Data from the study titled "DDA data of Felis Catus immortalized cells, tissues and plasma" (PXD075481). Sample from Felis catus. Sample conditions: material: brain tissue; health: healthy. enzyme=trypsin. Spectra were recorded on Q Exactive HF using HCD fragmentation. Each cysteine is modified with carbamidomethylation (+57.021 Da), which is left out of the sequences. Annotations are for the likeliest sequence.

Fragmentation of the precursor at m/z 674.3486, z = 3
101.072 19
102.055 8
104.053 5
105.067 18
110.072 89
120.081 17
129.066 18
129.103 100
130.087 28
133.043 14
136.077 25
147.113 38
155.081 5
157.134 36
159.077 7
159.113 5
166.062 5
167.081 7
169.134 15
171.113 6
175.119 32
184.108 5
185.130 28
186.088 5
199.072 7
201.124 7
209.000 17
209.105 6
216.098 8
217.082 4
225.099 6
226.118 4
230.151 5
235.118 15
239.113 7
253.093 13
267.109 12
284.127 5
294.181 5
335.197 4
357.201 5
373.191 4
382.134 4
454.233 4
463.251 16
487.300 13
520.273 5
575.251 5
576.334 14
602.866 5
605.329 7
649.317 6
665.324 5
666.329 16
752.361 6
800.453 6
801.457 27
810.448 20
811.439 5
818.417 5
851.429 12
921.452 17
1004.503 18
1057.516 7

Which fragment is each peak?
[(147.113, "y1 +K"), (335.197, "y3 +ST"), (463.251, "y5 +GA"), (576.334, "y6 +L"), (357.201, "y7^2 +H"), (810.448, "y8 +P"), (1057.516, "y10 +SC"), (185.130, "b2 +AL"), (665.324, "b6"), (752.361, "b7 +S"), (851.429, "b8 +V"), (129.103, "y1-H2O"), (130.087, "y1-NH3"), (230.151, "y2-H2O"), (157.134, "a2"), (216.098, "GAS internal"), (382.134, "DHE internal"), (102.055, "immonium E"), (110.072, "immonium H"), (133.043, "immonium C(cam)")]

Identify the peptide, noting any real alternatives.
ALVDHESVISCPHLGASTK (very strong, 99%)